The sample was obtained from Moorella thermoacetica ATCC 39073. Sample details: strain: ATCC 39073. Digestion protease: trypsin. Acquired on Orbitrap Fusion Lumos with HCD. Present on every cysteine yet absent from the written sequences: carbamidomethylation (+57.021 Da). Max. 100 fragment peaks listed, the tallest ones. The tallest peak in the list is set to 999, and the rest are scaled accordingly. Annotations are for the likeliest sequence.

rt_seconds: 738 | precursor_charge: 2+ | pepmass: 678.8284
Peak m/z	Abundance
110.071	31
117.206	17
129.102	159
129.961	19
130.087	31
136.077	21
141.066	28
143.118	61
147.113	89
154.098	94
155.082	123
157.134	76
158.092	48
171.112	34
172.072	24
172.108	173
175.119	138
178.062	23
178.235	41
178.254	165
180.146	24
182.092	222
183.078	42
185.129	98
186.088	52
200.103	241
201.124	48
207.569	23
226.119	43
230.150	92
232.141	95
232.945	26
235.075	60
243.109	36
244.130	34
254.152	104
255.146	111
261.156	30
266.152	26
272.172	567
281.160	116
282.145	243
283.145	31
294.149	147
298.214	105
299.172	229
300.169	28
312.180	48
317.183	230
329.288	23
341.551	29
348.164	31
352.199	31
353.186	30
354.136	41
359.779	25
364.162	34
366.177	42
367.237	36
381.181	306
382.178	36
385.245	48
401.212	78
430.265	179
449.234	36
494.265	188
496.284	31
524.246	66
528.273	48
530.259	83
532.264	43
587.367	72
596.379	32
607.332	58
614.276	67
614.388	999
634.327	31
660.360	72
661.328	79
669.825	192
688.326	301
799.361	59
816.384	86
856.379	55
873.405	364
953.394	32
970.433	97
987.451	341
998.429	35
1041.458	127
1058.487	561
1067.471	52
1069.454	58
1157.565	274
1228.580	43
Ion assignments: 175.119 = y1, 272.172 = y2, 401.212 = y3, 530.259 = y4, 688.326 = y6, 816.384 = y7, 873.405 = y8, 987.451 = y9, 1058.487 = y10, 1157.565 = y11, 200.103 = b2, 299.172 = b3, 158.092 = y1-NH3, 255.146 = y2-NH3, 614.276 = y5-NH3, 799.361 = y7-NH3, 856.379 = y8-NH3, 970.433 = y9-NH3, 1041.458 = y10-NH3, 182.092 = b2-H2O, 183.078 = b2-NH3, 281.160 = b3-H2O, 282.145 = b3-NH3, 352.199 = b4-H2O, 353.186 = b4-NH3, 524.246 = b6-NH3, 1067.471 = b11-H2O, 172.108 = a2, 669.825 = precursor-H2O(2+), 143.118 = internal-AV-CO, 171.112 = internal-AV, 172.072 = internal-NG, 186.088 = internal-AN, 243.109 = internal-ANG
Peptide matches:
* QAVANGQGTEEPR: 99%
PTMs: none
Explained intensity: 52%
Backbone bonds with an ion: 10 of 12
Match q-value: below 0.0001
Precursor neutral mass: 1355.642 Da